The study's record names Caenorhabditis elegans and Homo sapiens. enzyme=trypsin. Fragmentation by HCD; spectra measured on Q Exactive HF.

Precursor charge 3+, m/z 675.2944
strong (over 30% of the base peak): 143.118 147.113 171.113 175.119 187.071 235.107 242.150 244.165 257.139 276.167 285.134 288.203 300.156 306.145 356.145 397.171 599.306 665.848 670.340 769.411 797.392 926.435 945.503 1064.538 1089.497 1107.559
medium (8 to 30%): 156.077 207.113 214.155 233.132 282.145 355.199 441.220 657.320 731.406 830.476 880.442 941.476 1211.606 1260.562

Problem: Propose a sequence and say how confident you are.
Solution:
1) EGLDADYGNYENEIREH | very strong, 99%

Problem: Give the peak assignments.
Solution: {"b2": 187.07, "y6": 797.39, "y8": 1089.50, "y7": 926.44, "b4-H2O": 397.17, "b3": 300.16, "b3-H2O": 282.15, "y3": 441.22, "y10": 1260.56, "y1": 156.08}

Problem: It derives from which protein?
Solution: DUF19 domain-containing protein (CELE_T19B10.2, Q22562, Caenorhabditis elegans), residues 38 to 54.